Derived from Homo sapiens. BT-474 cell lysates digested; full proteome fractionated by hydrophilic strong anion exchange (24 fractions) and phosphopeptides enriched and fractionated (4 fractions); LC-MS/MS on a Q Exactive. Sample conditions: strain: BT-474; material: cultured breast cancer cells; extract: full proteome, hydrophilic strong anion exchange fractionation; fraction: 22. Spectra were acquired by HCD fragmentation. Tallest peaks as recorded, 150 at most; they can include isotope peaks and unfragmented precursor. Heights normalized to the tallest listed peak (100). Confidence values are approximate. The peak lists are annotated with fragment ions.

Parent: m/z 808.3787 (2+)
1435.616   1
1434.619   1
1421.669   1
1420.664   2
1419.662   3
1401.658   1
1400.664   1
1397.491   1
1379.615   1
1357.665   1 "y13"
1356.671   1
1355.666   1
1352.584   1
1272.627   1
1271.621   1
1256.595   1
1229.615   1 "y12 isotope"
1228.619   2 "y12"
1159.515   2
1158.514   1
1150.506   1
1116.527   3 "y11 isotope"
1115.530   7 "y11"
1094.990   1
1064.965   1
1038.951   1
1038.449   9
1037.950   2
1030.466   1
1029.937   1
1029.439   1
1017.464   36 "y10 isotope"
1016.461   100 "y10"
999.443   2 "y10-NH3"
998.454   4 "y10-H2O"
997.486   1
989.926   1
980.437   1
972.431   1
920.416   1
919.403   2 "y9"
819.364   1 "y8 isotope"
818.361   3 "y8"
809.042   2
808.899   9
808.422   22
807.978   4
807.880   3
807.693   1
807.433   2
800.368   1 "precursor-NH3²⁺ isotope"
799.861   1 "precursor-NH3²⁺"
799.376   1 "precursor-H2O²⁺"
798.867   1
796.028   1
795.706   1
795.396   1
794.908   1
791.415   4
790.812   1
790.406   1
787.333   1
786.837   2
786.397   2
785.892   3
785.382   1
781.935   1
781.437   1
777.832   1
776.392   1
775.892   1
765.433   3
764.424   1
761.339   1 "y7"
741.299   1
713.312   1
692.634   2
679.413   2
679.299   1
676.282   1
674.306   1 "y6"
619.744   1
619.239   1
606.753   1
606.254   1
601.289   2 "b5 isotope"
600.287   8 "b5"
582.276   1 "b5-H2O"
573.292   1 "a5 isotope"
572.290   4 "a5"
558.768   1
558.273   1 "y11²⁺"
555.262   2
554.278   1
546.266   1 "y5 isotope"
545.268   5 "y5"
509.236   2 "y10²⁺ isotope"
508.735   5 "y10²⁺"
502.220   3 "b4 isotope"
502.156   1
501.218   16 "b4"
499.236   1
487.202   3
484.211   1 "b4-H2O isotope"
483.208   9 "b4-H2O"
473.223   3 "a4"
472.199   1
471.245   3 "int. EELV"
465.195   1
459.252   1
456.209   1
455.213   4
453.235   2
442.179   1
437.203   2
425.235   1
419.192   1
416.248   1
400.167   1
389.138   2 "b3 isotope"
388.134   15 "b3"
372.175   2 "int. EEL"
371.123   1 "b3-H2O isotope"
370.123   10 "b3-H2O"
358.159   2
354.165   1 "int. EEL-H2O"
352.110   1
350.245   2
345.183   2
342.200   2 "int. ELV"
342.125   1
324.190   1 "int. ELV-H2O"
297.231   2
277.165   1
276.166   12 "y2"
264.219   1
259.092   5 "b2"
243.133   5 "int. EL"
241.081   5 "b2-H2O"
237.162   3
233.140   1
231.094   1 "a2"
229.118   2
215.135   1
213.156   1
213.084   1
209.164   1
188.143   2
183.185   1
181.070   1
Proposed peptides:
1. EEELVPTGSEPGDTR, probability 99%
Modifications: none; Chemical formula: C66H106N18O29; Calculated monoisotopic mass: 1614.7373 Da; Intensity explained: 65%; From protein: 182 kDa tankyrase-1-binding protein (TNKS1BP1, Q9C0C2); Residues: 21-35; Taxon: Homo sapiens; Precursor neutral mass: 1614.743 Da